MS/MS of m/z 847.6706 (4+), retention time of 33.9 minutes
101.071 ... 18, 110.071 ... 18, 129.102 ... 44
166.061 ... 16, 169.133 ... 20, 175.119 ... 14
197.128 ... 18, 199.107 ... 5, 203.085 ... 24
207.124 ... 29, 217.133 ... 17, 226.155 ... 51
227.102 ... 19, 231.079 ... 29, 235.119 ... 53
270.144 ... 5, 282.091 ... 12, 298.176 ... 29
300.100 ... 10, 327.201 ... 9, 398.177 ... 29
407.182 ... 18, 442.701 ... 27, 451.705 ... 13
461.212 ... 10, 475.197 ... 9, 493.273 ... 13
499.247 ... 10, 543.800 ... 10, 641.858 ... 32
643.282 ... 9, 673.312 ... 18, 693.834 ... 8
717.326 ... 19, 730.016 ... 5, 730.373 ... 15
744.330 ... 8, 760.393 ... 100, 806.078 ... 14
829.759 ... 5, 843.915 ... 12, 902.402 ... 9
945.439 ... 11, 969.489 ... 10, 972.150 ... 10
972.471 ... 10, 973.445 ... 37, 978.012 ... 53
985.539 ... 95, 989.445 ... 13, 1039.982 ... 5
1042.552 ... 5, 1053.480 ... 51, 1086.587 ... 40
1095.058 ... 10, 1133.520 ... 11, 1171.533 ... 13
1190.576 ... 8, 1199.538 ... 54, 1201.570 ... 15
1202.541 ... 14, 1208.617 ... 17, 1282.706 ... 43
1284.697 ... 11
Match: M[Oxidation]T[Dehydrated]PFPATSAAPEPHPSTSTAQPVTPKPTSQATR
Match probability: 0.30
Runners-up: M[Oxidation]TPFPATS[Dehydrated]AAPEPHPSTSTAQPVTPKPTSQATR (0.05); another sequence or form (0.65)
The peaks do not settle the modification site.
What each peak is for the leading candidate: 175.119 (y1), 760.393 (y7), 985.539 (y9), 493.273 (y9(2+)), 1086.587 (y10), 543.800 (y10(2+)), 1282.706 (y12), 641.858 (y12(2+)), 978.012 (y19(2+)), 1095.058 (y21(2+)), 730.373 (y21(3+)), 231.079 (b2), 475.197 (b4), 643.282 (b6), 744.330 (b7), 902.402 (b9), 973.445 (b10), 1199.538 (b12), 717.326 (b14(2+)), 989.445 (b20(2+)), 1053.480 (b21(2+)), 969.489 (y19-17(2+)), 203.085 (a2), 169.133 (int. PV-28), 197.128 (int. PV), 199.107 (int. TP), 207.124 (int. PH-28), 226.155 (int. PK), 227.102 (int. PE), 235.119 (int. PH), 270.144 (int. PAT), 298.176 (int. PVT), 327.201 (int. TPK), 461.212 (int. PEPH), 499.247 (int. PATSAA), 101.071 (imm. Q), 110.071 (imm. H)

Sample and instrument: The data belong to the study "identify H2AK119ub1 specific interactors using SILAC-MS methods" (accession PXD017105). In terms of species, the sample is from Homo sapiens. Recorded for this sample: strain: HEK293T; material: nuclear extract pull-down; extract: mononucleosome pull-down, in-gel digest; bait: H2AK119ub1 mononucleosome and unmodified H2A mononucleosome mixed. The proteins had been digested by trypsin. The measurements used Q Exactive as the mass spectrometer and HCD for fragmentation.